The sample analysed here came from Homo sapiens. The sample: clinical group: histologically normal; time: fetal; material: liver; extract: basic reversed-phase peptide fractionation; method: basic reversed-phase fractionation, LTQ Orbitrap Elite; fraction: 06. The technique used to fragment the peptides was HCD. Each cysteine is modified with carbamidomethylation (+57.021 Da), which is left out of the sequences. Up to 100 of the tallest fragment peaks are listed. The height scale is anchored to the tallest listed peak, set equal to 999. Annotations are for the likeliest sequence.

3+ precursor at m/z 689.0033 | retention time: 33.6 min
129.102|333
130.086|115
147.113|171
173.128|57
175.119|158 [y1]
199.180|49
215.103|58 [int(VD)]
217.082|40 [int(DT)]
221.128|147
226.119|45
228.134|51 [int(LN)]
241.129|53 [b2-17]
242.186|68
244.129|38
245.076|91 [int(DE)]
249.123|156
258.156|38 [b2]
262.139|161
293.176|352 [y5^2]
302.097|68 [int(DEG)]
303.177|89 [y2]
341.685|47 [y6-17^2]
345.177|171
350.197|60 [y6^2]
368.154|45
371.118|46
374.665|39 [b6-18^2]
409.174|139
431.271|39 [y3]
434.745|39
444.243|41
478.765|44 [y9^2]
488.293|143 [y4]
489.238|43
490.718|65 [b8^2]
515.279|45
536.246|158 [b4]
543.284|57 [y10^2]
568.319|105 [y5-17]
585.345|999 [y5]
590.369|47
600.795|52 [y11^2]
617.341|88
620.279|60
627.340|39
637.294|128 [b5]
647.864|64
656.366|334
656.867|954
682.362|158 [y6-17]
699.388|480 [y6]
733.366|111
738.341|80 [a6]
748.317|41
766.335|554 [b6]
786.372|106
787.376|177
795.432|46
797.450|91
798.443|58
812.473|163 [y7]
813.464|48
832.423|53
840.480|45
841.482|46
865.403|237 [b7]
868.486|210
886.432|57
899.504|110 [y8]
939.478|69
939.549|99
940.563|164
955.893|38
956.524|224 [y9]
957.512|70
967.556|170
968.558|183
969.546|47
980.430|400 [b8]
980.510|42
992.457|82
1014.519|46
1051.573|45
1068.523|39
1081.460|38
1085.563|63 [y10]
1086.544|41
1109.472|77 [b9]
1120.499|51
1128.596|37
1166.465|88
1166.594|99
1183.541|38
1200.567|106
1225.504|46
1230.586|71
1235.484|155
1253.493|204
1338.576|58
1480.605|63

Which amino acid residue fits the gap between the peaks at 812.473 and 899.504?
The separation is 87.031, consistent with serine (S) at residue mass 87.032.

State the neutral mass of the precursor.
From (m/z − 1.00728) × 3 we get 2063.988 Da.

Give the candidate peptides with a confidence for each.
TRYDTEVDEGSLNPGKQR - confident, 99%

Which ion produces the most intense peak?
For m/z 585.345, the assignment is y5: the last 5 residues (PGKQR), charge 1+.

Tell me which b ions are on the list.
b2, b4, b5, b6, b7, b8 and b9.